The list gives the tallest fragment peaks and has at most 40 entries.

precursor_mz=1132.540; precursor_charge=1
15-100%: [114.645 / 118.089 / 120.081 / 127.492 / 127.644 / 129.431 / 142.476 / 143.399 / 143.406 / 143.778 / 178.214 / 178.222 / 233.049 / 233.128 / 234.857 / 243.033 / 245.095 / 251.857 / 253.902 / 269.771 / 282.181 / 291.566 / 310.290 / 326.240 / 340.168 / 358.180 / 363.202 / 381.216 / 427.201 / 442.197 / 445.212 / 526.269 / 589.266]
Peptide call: M[Oxidation]PLSVFPYY - 0.99
Theoretical neutral mass: 1131.5311 Da; Explained intensity: 39%; Bond coverage: 5 of 8; Neutral mass: 1131.533 Da; Residues the ladder does not order: M1-P2, P7-Y9
Assigned peaks: 358.180 (b3), 526.269 (b5-H2O), 589.266 (y4), 442.197 (y3), 427.201 (b4-H2O), 245.095 (b2), 445.212 (b4), 381.216 (b4-CH4SO), 120.081 (F immonium)

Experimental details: Organism of origin: Homo sapiens. Conditions of this sample: extract: HLA-I bound peptides (immunoprecipitation). The peptides were not produced by a protease digestion step. Fragmentation by HCD; spectra measured on Orbitrap Fusion Lumos.